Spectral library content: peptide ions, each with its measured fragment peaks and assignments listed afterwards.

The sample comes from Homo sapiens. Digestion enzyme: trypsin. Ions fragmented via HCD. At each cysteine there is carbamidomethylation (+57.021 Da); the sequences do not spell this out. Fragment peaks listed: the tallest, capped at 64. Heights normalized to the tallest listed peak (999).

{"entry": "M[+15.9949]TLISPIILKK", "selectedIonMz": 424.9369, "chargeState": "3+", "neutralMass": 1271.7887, "peaks": {"115.086": 49, "120.081": 118, "121.788": 42, "122.081": 54, "129.102": [714, "y1-H2O"], "129.109": 68, "130.086": [95, "y1-NH3"], "136.076": 123, "137.060": 46, "137.095": 58, "147.113": [419, "y1"], "157.097": 69, "160.079": 153, "169.133": 74, "173.071": 84, "183.149": 131, "187.144": 304, "197.129": 105, "199.180": 468, "201.124": 94, "205.101": 103, "211.143": 65, "215.139": 178, "227.175": 149, "234.086": 78, "242.186": 119, "246.002": 75, "249.089": [107, "b2"], "273.058": 174, "275.207": [156, "y2"], "282.603": 66, "307.148": 76, "307.546": 73, "312.088": 68, "328.166": 89, "362.171": [86, "b3"], "372.884": 181, "376.943": 79, "388.291": [194, "y3"], "411.259": [106, "b4-CH4SO"], "444.282": 91, "501.377": [999, "y4"], "544.277": [352, "b5-H2O"], "711.517": [323, "y6"], "798.546": [326, "y7"], "961.293": 100, "1194.755": 106}}
Chance of being right: 99%

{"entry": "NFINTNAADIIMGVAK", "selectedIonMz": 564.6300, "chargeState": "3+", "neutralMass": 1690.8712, "peaks": {"102.056": 115, "120.081": [970, "immonium F"], "129.102": [481, "y1-H2O"], "130.086": [152, "y1-NH3"], "136.076": 291, "141.102": 102, "147.113": [284, "y1"], "157.134": 497, "158.093": 81, "159.092": 88, "175.086": 86, "175.119": 281, "183.114": 85, "183.149": 220, "185.128": 287, "185.165": 180, "199.180": [110, "internal II-CO"], "200.140": [92, "y2-H2O"], "201.123": [999, "y2-NH3"], "211.144": 233, "213.160": 114, "216.097": [172, "internal NT"], "217.098": 114, "218.150": [380, "y2"], "226.118": 95, "227.176": [80, "internal II"], "228.135": [93, "internal IN"], "229.118": [258, "internal DI"], "233.165": 107, "234.124": [500, "a2"], "244.128": 90, "245.076": 89, "245.131": [112, "internal IM"], "261.157": 290, "262.118": [265, "b2"], "272.134": 84, "288.134": 134, "302.153": [137, "internal IMG"], "310.212": 149, "342.202": [87, "internal DII"], "359.167": 154, "374.239": [323, "y4"], "375.199": [228, "b3"], "376.193": 254, "401.180": [82, "internal NTNA"], "424.219": 241, "447.231": 529, "470.225": 90, "505.281": [446, "y5"], "523.290": 148, "530.262": 83, "590.296": [90, "b5"], "594.299": 923, "618.365": [456, "y6"], "636.371": 85, "637.376": 96, "654.354": 85, "672.358": 101, "707.383": 554, "731.452": [116, "y7"], "806.451": 304, "846.477": [201, "y8"], "917.513": [81, "y9"], "1016.590": 233}}
Chance of being right: 99%

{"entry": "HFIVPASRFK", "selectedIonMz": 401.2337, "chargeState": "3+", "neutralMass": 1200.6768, "peaks": {"110.072": [612, "immonium H"], "120.081": [176, "immonium F"], "129.102": [194, "y1-H2O"], "130.086": [86, "y1-NH3"], "136.076": 101, "138.066": 43, "141.102": [111, "internal PA-CO"], "142.123": 86, "143.118": 271, "147.113": [159, "y1"], "152.107": 45, "169.097": [61, "internal PA"], "169.134": [46, "internal VP-CO"], "171.113": 130, "175.119": 242, "181.139": 123, "185.165": 68, "185.616": 85, "187.144": 155, "197.129": [56, "internal VP"], "199.181": 126, "210.061": 91, "215.139": 89, "227.114": 45, "227.175": 66, "233.165": [158, "internal FI-CO"], "244.140": [57, "internal SR"], "246.181": 51, "257.140": [260, "a2"], "261.160": [111, "internal FI"], "285.135": [915, "b2"], "294.181": [48, "y2"], "306.368": 57, "315.177": [47, "internal ASR"], "347.229": 72, "353.205": [149, "y6++"], "380.208": [999, "b3-H2O"], "395.204": 54, "395.270": 50, "398.219": [743, "b3"], "399.245": 47, "409.219": 133, "412.230": [91, "internal PASR"], "460.314": 60, "469.292": [72, "a4"], "480.257": 159, "497.287": [460, "b4"], "520.288": [93, "y4-NH3"], "524.314": 105, "537.315": [418, "y4"], "541.346": 44, "565.310": 54, "574.387": 45, "577.310": 258, "587.307": 414, "590.342": [80, "y5-H2O"], "591.325": [82, "y5-NH3"], "608.352": [679, "y5"], "630.419": 148, "687.393": [80, "y6-H2O"], "688.351": 212, "688.380": [85, "y6-NH3"], "701.456": 129, "705.405": [911, "y6"]}}
Chance of being right: 99%

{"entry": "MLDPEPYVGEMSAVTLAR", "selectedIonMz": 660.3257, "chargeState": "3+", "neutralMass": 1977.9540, "peaks": {"120.081": 194, "129.102": 146, "136.076": [181, "immonium Y"], "139.759": 58, "173.128": 120, "175.119": [108, "y1"], "187.072": [156, "internal GE"], "217.137": [366, "a2"], "227.103": [147, "internal PE"], "233.130": [76, "internal PY-CO"], "245.131": [98, "b2"], "251.219": 70, "261.123": [84, "internal PY"], "284.010": 87, "286.140": [77, "internal VGE"], "315.041": 319, "324.155": [77, "internal PEP"], "360.157": [86, "b3"], "360.197": 104, "380.047": 74, "460.289": [494, "y4"], "471.990": 144, "483.071": 80, "496.988": 167, "539.004": 168, "559.357": [709, "y5"], "586.254": [161, "b5"], "620.277": 107, "630.397": [406, "y6"], "683.307": [119, "b6"], "684.307": 130, "717.321": 177, "717.426": [999, "y7"], "774.328": 103, "777.380": 116, "830.434": 94, "846.376": [319, "b7"], "848.469": [523, "y8"], "861.407": 110, "977.509": [165, "y9"], "1016.513": [122, "y10-H2O"], "1034.533": [751, "y10"], "1453.602": 111}}
Chance of being right: 99%